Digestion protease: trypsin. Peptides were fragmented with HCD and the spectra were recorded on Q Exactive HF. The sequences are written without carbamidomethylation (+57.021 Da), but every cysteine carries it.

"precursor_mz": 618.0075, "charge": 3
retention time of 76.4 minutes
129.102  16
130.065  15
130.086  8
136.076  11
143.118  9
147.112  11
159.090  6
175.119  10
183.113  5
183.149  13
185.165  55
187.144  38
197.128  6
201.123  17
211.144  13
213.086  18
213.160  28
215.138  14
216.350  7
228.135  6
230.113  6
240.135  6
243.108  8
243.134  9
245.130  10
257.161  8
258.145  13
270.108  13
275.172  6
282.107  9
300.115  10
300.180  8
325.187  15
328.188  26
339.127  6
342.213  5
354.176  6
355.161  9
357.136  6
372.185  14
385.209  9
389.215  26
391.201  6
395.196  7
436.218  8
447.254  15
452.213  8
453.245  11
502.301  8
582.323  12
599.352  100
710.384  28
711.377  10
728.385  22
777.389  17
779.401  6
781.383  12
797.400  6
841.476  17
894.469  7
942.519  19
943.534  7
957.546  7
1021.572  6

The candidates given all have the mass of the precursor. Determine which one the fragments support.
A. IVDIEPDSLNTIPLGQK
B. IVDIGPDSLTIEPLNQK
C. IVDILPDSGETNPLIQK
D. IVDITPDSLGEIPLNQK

Option B. Per candidate, the matched b and y ions number 4 for A, 13 for B, 5 for C and 9 for D.

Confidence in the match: almost certain
Peak annotations: 147.112: y1+, 275.172: y2+, 389.215: y3+, 502.301: y4+, 599.352: y5+, 300.180: y5++, 728.385: y6+, 841.476: y7+, 942.519: y8+, 213.160: b2+, 328.188: b3+, 710.384: b7+, 797.400: b8+, 129.102: y1-H2O+, 130.086: y1-NH3+, 257.161: y2-H2O+, 258.145: y2-NH3+, 372.185: y3-NH3+, 582.323: y5-NH3+, 711.377: y6-NH3+, 779.401: b8-H2O+, 185.165: a2+, 183.113: int(SL-H2O), 183.149: int(PL-CO), 187.144: int(LT-CO), 197.128: int(LT-H2O), 201.123: int(SL), 211.144: int(PL), 213.086: int(PD), 215.138: int(LT), 228.135: int(LN), 243.108: int(NQ), 243.134: int(IE), 270.108: int(GPD), 325.187: int(PLN), 385.209: int(VDIG), 453.245: int(PLNQ)